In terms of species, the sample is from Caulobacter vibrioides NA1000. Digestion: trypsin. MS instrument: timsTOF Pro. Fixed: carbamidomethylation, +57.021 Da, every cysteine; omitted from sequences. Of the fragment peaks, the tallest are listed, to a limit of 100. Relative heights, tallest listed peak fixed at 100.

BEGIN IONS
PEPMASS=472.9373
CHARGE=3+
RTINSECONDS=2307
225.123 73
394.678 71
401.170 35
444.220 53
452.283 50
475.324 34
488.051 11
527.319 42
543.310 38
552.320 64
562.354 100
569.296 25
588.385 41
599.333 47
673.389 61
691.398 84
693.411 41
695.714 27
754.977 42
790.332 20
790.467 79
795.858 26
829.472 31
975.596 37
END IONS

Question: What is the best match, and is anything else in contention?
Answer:
1. AELEAIVESSLKK: very strong, 99%

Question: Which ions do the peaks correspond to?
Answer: 452.283 y8++, 475.324 y4, 543.310 y10-H2O++, 552.320 y10++, 562.354 y5, 673.389 y12++, 691.398 y6, 790.467 y7